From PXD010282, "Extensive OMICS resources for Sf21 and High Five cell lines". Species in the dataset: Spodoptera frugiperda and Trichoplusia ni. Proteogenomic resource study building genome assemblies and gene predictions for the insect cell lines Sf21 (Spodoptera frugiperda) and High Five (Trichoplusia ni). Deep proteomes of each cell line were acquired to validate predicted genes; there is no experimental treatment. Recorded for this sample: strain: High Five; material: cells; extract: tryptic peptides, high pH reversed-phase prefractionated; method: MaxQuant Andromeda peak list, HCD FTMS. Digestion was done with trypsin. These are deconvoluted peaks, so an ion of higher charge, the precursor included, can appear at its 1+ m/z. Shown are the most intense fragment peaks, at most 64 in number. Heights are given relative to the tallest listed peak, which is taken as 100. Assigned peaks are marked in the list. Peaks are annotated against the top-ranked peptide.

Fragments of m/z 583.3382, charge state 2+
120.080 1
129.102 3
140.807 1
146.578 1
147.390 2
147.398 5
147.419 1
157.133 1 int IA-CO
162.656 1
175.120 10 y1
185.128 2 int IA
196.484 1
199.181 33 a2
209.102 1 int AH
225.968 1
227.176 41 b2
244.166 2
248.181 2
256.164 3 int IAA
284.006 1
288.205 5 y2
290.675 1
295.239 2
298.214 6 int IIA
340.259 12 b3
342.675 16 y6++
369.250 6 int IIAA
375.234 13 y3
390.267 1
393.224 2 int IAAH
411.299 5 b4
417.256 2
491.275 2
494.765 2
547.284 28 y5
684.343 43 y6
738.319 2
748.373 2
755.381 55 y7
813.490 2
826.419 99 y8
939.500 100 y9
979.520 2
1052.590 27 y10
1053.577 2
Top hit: IIIAAHGN[Deamidated]SLR
Conf.: low
Other contenders: ILIAAHGN[Deamidated]SLR [low]
Precursor neutral mass: 1164.662 Da